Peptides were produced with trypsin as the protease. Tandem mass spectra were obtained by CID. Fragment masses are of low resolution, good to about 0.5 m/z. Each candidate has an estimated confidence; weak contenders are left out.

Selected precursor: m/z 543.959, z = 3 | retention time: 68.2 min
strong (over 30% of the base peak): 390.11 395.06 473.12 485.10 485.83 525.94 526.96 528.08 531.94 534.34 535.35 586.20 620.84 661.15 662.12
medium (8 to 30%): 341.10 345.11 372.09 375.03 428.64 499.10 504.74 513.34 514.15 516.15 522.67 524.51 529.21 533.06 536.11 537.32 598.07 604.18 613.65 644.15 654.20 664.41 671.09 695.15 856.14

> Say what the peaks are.
y(3)+ = 390.11; y(5)+ = 604.18; y(6)+ = 661.15; y(9)++ = 516.15; b(8)+ = 856.14; b(8)++ = 428.64; b(9)++ = 485.10; b(12)++ = 620.84; b(13)++ = 671.09; y(3)-H2O+ = 372.09; y(6)-NH3+ = 644.15; b(10)-H2O++ = 504.74

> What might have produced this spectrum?
TTVPSIWAIGDVTNR 0.99

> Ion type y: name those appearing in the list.
y3, y5, y6 and y9.

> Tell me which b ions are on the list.
b8, b9, b12 and b13.

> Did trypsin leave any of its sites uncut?
No missed sites.